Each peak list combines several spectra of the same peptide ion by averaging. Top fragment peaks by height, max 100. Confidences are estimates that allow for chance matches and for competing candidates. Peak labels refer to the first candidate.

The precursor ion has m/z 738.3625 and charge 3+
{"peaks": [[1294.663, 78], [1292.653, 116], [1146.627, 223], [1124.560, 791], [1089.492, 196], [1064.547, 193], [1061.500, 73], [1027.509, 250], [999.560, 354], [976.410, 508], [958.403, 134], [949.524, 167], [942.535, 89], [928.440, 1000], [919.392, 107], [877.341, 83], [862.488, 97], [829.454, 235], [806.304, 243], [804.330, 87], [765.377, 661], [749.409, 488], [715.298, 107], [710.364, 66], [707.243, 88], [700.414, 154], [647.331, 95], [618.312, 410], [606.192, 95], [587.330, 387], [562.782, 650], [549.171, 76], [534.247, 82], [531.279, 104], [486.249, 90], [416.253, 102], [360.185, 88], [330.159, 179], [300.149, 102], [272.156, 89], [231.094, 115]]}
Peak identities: 416.253 y3; 531.279 y4; 618.312 y5; 765.377 y6; 928.440 y7; 1027.509 y8; 1124.560 y9; 562.782 y9++; 1294.663 y11; 272.156 b3; 486.249 b5; 806.304 b7; 919.392 b8; 976.410 b9; 1089.492 b10; 958.403 b9-H2O; 1061.500 a10; 360.185 internal PVY; 549.171 internal DC(+57.02)C(+57.02)I
Match: TAVVDC(+57.02)C(+57.02)IGIPVYFSDLQR
Match probability: 99%
Modified residues: carbamidomethylation on C6 and carbamidomethylation on C7; Theoretical neutral mass: 2212.0657 Da

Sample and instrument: The origin of the sample is Zea mays. Fragmentation mode: CID.